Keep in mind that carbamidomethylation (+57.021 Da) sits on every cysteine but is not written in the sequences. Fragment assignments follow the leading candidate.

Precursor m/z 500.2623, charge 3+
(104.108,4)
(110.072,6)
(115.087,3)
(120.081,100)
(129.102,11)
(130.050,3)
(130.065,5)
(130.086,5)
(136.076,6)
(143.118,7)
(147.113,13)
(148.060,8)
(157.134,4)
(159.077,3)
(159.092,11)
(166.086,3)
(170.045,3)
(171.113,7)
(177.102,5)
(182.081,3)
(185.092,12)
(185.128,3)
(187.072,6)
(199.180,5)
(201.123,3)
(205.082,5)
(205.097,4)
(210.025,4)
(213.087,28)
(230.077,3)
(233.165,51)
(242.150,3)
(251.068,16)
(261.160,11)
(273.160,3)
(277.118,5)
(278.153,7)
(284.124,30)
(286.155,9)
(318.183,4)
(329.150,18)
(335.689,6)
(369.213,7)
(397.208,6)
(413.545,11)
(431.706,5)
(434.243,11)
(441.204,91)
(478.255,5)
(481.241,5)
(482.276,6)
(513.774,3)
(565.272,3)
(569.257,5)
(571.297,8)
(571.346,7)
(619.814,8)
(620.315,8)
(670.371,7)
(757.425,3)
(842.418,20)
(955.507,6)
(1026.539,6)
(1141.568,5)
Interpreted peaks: 110.072: immonium H, 120.081: immonium F, 129.102: y1-18, 130.086: y1-17, 143.118: int(LG-28), 147.113: y1, 157.134: int(AL-28), 159.077: int(DA-28), 171.113: int(LG), 185.092: int(PD-28), 185.128: int(AL), 187.072: int(DA), 213.087: int(PD), 233.165: a2, 242.150: int(ALG), 261.160: b2, 278.153: y2, 284.124: int(PDA), 286.155: y5(2+), 335.689: y6(2+), 397.208: int(PDAL), 413.545: y12(3+), 434.243: y4, 478.255: y9(2+), 513.774: y10(2+), 569.257: int(PDALGD), 571.297: y5, 619.814: y12(2+), 620.315: y12(2+) M+1, 670.371: y6, 842.418: y8, 955.507: y9, 1026.539: y10, 1141.568: y11
Assignment: IFPDALGDVHGVMK (99%)
Modifications: none
Calculated mass: 1497.7650 Da
Share of listed intensity explained: 63%
Bond coverage: 10 of 13
Organism: Porites lobata
Observed mass: 1497.765 Da
Order taken from the database: I1-F2, G7-D8, G11-V12

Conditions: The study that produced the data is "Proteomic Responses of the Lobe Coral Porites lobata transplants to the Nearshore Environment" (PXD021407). Sample organism: Porites lobata. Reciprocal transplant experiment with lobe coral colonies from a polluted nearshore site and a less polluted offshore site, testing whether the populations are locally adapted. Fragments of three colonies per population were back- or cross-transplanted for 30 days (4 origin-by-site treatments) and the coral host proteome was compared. Coral host S9 fraction in 6 M urea, centrifuged to remove zooxanthellae; reduced, alkylated, trypsin-digested; nanoLC C18 (5-35% acetonitrile, 90 min) on Q Exactive, top-20 DDA, triplicate injections, QC every 5th injection. Conditions of this sample: material: coral fragment; extract: host S9 post-mitochondrial protein fraction, tryptic digest. Proteolysis: trypsin. Fragmentation was carried out by HCD, with Q Exactive as the instrument.